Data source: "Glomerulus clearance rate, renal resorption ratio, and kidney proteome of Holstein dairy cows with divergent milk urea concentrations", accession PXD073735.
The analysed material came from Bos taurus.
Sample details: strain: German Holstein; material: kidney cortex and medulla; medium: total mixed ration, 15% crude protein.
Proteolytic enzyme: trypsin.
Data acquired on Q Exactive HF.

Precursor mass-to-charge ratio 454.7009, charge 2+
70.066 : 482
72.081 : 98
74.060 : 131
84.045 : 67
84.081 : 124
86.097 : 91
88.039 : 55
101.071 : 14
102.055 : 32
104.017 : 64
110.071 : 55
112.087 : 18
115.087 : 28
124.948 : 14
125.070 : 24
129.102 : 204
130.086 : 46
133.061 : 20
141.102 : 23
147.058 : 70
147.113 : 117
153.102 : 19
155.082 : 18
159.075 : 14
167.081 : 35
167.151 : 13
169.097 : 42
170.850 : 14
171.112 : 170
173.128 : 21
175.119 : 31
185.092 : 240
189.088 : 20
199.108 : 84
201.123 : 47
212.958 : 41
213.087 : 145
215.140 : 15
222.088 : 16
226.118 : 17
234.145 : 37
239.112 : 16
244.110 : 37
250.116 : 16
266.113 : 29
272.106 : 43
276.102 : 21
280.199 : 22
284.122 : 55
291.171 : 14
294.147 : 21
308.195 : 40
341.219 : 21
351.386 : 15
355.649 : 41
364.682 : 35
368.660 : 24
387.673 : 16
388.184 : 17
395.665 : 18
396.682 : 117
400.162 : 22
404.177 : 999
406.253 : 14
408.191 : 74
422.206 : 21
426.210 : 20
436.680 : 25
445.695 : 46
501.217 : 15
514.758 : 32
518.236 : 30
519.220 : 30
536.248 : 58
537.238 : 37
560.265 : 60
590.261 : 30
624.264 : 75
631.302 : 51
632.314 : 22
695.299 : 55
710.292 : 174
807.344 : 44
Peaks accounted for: 147.11 [y1], 234.15 [y2], 408.19 [y3], 536.25 [y4], 710.29 [y5], 355.65 [y5²⁺], 807.34 [y6], 404.18 [y6²⁺], 199.11 [b2], 501.22 [b4], 129.10 [y1-H2O], 130.09 [y1-NH3], 518.24 [y4-H2O], 519.22 [y4-NH3], 395.67 [y6-NH3²⁺], 74.06 [a1], 171.11 [a2], 445.70 [prec-H2O²⁺], 244.11 [internal-PC[+71.0371]-CO], 272.11 [internal-PC[+71.0371]], 400.16 [internal-PC[+71.0371]Q], 70.07 [Imm-P], 84.05 [Imm-Q-NH3], 84.08 [Imm-K-NH3], 101.07 [Imm-Q]
Ranked matches:
1. TPC[+71.0371]QC[+71.0371]SK [99%]
PTMs: propionamide on C3 and propionamide on C5
Calculated mass: 907.3892 Da
Mass error: -2.1 ppm
Explained intensity: 58%
Bond coverage: 6 of 6
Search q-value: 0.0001
Probably co-isolated: DPASDQM[+15.9949]K [z=2] - 213.09 [b2], 284.12 [b3], 294.15 [y2], 422.21 [y3], 624.26 [y5], 695.30 [y6]